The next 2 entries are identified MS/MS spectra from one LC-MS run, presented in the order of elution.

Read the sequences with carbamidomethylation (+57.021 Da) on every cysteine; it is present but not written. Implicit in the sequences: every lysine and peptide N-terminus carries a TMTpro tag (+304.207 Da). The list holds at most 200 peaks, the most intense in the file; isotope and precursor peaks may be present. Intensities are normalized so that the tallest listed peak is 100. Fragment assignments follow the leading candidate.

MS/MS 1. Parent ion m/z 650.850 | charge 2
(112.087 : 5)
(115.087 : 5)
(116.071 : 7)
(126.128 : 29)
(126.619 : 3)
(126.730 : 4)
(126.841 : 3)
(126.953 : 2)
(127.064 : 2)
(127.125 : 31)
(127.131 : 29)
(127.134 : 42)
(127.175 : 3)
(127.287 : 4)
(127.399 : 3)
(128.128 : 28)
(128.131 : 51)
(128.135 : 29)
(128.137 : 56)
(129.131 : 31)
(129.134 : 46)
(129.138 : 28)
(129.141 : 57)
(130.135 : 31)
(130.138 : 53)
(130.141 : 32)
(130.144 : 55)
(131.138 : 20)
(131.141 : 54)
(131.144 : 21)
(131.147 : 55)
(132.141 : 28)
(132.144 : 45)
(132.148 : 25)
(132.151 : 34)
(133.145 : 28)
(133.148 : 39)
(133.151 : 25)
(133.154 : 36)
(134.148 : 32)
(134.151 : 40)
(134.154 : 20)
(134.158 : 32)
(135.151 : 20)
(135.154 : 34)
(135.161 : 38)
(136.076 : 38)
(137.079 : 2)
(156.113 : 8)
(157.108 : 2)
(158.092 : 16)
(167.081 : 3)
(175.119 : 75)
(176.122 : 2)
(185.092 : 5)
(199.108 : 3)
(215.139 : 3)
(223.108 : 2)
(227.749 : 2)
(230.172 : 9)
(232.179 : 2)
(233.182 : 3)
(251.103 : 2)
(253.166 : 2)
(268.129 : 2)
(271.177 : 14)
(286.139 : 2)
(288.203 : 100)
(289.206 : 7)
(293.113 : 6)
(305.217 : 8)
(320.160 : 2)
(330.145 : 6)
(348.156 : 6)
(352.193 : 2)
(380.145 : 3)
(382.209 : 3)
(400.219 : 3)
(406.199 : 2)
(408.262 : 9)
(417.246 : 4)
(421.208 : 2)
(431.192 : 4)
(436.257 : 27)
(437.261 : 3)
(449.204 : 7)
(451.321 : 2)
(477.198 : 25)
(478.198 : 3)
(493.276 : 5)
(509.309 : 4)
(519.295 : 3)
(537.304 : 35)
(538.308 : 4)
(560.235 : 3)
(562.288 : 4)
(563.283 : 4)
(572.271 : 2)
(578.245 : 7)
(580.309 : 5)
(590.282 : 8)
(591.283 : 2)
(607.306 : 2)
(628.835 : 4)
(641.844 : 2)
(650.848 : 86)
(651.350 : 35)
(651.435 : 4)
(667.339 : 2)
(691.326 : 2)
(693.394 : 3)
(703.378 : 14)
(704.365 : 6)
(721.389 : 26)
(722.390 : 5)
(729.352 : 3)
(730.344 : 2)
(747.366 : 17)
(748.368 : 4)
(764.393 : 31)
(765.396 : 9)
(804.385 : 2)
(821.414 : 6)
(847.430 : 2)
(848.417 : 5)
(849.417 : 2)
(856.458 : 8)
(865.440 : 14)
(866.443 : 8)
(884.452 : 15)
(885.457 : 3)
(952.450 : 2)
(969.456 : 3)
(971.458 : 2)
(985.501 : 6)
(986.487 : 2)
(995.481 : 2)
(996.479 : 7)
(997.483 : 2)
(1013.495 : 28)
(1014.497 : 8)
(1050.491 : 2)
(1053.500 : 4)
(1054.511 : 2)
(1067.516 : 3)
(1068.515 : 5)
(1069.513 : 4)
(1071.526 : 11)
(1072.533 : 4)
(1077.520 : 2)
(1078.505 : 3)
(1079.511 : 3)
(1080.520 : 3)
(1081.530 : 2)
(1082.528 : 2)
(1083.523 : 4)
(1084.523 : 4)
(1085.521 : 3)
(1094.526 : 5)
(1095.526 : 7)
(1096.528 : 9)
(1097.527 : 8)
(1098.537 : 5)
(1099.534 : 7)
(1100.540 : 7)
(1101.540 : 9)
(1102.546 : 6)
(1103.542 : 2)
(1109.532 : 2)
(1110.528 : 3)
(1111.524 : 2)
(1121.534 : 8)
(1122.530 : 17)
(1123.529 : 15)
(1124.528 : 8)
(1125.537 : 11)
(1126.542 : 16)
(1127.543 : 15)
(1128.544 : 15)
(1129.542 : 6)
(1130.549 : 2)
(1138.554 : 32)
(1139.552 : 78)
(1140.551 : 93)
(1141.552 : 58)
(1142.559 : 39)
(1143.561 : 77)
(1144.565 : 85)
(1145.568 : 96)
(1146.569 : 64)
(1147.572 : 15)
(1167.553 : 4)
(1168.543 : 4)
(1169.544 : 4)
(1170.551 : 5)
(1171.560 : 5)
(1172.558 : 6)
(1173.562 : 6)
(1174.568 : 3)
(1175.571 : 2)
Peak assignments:
* 175.119 = y1
* 288.203 = y2
* 417.246 = y3
* 580.309 = y4
* 667.339 = y5
* 764.393 = y6
* 865.440 = y7
* 436.257 = b1
* 537.304 = b2
* 721.389 = b4
* 884.452 = b5
* 1013.495 = b6
* 157.108 = y1-H2O
* 158.092 = y1-NH3
* 271.177 = y2-NH3
* 400.219 = y3-NH3
* 563.283 = y4-NH3
* 747.366 = y6-NH3
* 847.430 = y7-H2O
* 848.417 = y7-NH3
* 519.295 = b2-H2O
* 703.378 = b4-H2O
* 995.481 = b6-H2O
* 408.262 = a1
* 509.309 = a2
* 693.394 = a4
* 856.458 = a5
* 985.501 = a6
* 641.844 = prec-H2O^2
* 650.848 = prec^2
* 268.129 = TPS-H2O internal
* 286.139 = TPS internal
* 330.145 = PSY-H2O internal
* 348.156 = PSY internal
* 380.145 = SYE internal
* 406.199 = YEI internal
* 449.204 = TPSY internal
* 477.198 = PSYE internal
* 590.282 = PSYEI internal
* 112.087 = R-NH3 immonium
* 136.076 = Y immonium
* 305.217 = whole tag
* 126.128 = tag reporter
* 127.125 = tag reporter
* 127.131 = tag reporter
* 127.134 = tag reporter
* 128.128 = tag reporter
* 128.131 = tag reporter
* 128.135 = tag reporter
* 128.137 = tag reporter
* 129.131 = tag reporter
* 129.134 = tag reporter
* 129.138 = tag reporter
* 129.141 = tag reporter
* 130.135 = tag reporter
* 130.138 = tag reporter
* 130.141 = tag reporter
* 130.144 = tag reporter
* 131.138 = tag reporter
* 131.141 = tag reporter
* 131.144 = tag reporter
* 131.147 = tag reporter
* 132.141 = tag reporter
* 132.144 = tag reporter
* 132.148 = tag reporter
* 132.151 = tag reporter
* 133.145 = tag reporter
* 133.148 = tag reporter
* 133.151 = tag reporter
* 133.154 = tag reporter
* 134.148 = tag reporter
* 134.151 = tag reporter
* 134.154 = tag reporter
* 134.158 = tag reporter
* 135.151 = tag reporter
* 135.154 = tag reporter
* 135.161 = tag reporter
* 137.079 = Y immonium 13C
* 176.122 = y1 13C
* 289.206 = y2 13C
* 437.261 = b1 13C
* 478.198 = PSYE internal 13C
* 538.308 = b2 13C
* 591.283 = PSYEI internal 13C
* 651.350 = prec^2 13C
* 722.390 = b4 13C
* 748.368 = y6-NH3 13C
* 765.396 = y6 13C
* 849.417 = y7-NH3 13C
* 866.443 = y7 13C
* 885.457 = b5 13C
* 1014.497 = b6 13C
Candidate sequences:
1. MTPSYEIR | 0.99
Intensity explained: 65%
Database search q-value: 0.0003

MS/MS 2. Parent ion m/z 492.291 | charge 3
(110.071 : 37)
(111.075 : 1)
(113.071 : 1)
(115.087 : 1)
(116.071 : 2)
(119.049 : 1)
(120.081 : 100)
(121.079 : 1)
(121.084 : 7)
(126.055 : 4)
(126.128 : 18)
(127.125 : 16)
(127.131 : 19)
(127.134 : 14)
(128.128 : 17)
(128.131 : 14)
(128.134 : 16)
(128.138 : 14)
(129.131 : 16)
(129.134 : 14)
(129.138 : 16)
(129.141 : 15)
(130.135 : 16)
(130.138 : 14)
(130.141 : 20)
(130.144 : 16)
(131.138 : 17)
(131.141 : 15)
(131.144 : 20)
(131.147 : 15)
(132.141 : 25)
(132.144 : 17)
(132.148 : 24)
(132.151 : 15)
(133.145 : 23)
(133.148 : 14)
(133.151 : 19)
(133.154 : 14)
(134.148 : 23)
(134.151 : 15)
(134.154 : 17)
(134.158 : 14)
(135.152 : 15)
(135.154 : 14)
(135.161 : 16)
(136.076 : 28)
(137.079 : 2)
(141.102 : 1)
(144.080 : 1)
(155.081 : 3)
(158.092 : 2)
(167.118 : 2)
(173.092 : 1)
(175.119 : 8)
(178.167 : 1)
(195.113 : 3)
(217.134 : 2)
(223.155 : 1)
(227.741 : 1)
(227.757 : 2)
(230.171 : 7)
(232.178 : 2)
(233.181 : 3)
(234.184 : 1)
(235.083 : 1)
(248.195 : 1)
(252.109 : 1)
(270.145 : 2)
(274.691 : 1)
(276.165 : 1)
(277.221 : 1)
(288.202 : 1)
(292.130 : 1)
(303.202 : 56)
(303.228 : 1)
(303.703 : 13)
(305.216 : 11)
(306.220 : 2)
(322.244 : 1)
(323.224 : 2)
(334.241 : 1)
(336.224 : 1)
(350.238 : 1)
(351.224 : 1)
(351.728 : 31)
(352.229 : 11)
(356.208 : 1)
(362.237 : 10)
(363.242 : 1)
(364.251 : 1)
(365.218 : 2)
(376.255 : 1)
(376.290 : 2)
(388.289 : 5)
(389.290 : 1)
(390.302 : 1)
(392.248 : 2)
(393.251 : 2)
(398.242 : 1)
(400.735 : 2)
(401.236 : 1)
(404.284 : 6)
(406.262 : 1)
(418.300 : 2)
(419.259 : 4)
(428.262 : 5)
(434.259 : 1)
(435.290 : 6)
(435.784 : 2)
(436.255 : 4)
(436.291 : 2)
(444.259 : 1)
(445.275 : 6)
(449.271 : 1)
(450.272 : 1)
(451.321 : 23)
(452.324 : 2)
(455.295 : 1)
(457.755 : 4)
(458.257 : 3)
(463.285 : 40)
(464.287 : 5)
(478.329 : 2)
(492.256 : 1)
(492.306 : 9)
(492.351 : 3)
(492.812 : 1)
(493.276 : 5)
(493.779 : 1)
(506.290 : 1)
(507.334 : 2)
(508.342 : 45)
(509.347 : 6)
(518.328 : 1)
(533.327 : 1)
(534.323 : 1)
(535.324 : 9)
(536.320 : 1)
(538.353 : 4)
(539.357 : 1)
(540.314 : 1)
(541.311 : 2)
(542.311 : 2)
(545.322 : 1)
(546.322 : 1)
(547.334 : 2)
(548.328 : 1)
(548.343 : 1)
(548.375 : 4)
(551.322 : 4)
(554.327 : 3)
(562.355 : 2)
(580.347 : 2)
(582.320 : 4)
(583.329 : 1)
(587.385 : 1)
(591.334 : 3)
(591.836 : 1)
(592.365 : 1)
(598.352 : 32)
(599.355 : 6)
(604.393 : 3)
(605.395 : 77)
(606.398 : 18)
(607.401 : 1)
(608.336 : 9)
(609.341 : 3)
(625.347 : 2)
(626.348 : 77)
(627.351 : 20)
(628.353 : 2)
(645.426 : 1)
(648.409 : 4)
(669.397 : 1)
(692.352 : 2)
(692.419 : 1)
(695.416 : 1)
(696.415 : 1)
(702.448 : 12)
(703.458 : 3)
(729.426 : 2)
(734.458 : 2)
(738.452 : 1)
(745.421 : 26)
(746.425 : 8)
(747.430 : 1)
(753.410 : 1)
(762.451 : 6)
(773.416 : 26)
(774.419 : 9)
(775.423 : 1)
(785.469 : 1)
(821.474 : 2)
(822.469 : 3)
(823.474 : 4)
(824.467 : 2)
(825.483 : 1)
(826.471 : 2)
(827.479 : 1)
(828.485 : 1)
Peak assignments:
* 451.321 = y1
* 508.342 = y2
* 605.395 = y3
* 303.202 = y3^2
* 702.448 = y4
* 351.728 = y4^2
* 362.237 = b1
* 463.285 = b2
* 626.348 = b3
* 773.416 = b4
* 587.385 = y3-H2O
* 445.275 = b2-H2O
* 608.336 = b3-H2O
* 334.241 = a1
* 435.290 = a2
* 598.352 = a3
* 745.421 = a4
* 155.081 = PG internal
* 167.118 = PP-CO internal
* 195.113 = PP internal
* 120.081 = F immonium
* 136.076 = Y immonium
* 305.216 = whole tag
* 126.128 = tag reporter
* 127.125 = tag reporter
* 127.131 = tag reporter
* 127.134 = tag reporter
* 128.128 = tag reporter
* 128.131 = tag reporter
* 128.134 = tag reporter
* 128.138 = tag reporter
* 129.131 = tag reporter
* 129.134 = tag reporter
* 129.138 = tag reporter
* 129.141 = tag reporter
* 130.135 = tag reporter
* 130.138 = tag reporter
* 130.141 = tag reporter
* 130.144 = tag reporter
* 131.138 = tag reporter
* 131.141 = tag reporter
* 131.144 = tag reporter
* 131.147 = tag reporter
* 132.141 = tag reporter
* 132.144 = tag reporter
* 132.148 = tag reporter
* 132.151 = tag reporter
* 133.145 = tag reporter
* 133.148 = tag reporter
* 133.151 = tag reporter
* 133.154 = tag reporter
* 134.148 = tag reporter
* 134.151 = tag reporter
* 134.154 = tag reporter
* 134.158 = tag reporter
* 135.152 = tag reporter
* 135.154 = tag reporter
* 135.161 = tag reporter
* 121.084 = F immonium 13C
* 137.079 = Y immonium 13C
* 303.703 = y3^2 13C
* 306.220 = whole tag 13C
* 352.229 = y4^2 13C
* 363.242 = b1 13C
* 436.291 = a2 13C
* 452.324 = y1 13C
* 464.287 = b2 13C
* 509.347 = y2 13C
* 599.355 = a3 13C
* 606.398 = y3 13C
* 607.401 = y3 13C2
* 609.341 = b3-H2O 13C
* 627.351 = b3 13C
* 628.353 = b3 13C2
* 746.425 = a4 13C
* 747.430 = a4 13C2
* 774.419 = b4 13C
* 775.423 = b4 13C2
Candidate sequences:
1. GTYFPPGK | 0.99
Intensity explained: 83%
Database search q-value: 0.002

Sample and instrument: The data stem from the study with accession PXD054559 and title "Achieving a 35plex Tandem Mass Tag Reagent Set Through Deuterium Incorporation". The sample material stems from Homo sapiens. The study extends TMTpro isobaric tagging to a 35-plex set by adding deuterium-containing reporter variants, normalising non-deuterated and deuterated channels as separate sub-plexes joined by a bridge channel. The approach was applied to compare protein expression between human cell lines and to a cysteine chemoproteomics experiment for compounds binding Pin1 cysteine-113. Sample conditions: material: cells. Proteins were proteolysed with trypsin. Acquired with HCD fragmentation.